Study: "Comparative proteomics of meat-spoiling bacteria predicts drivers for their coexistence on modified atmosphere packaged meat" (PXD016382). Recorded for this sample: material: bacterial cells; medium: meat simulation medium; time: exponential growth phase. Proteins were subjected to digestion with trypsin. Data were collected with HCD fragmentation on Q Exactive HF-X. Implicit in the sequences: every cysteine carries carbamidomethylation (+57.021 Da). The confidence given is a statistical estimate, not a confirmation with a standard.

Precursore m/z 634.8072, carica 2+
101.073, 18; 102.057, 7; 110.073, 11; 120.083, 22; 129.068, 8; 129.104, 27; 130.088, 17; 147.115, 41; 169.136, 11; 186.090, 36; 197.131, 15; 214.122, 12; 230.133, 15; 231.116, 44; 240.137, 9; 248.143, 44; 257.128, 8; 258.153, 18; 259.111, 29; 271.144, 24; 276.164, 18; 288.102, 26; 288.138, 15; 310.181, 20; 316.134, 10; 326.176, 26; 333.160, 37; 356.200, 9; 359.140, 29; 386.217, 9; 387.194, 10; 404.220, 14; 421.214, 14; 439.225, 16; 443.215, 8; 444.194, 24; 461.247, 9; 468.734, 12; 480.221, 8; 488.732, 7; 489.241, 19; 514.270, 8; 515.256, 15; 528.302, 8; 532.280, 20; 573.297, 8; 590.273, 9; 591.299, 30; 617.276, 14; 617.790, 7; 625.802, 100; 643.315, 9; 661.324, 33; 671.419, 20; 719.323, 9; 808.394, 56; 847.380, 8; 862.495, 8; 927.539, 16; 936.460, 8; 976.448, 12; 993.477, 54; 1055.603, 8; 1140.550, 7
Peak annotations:
* 147.115 = y(1) +K
* 404.220 = y(3) +QE
* 532.280 = y(4) +Q
* 661.324 = y(5) +E
* 808.394 = y(6) +F
* 936.460 = y(7) +Q
* 468.734 = y(7) 2+
* 993.477 = y(8) +G
* 1140.550 = y(9) +F
* 333.160 = b(3) +QFG
* 129.104 = y(1)-H2O
* 130.088 = y(1)-NH3
* 387.194 = y(3)-NH3
* 514.270 = y(4)-H2O
* 515.256 = y(4)-NH3
* 643.315 = y(5)-H2O
* 976.448 = y(8)-NH3
* 488.732 = y(8)-NH3 2+
* 259.111 = b(2)-NH3
* 316.134 = b(3)-NH3
* 444.194 = b(4)-NH3
* 719.323 = b(6)-H2O
* 847.380 = b(7)-H2O
* 101.073 = a(1)
* 248.143 = a(2)
* 625.802 = prec-H2O 2+
* 186.090 = int GQ
* 257.128 = int QQ
* 102.057 = E immonium
* 120.083 = F immonium
Top hit: QFGQFEQQEK, 0.99
PTMs: none
Monoisotopic mass: 1267.5833 Da
Cleavages seen: 8 of 9
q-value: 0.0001
Measured neutral mass: 1267.600 Da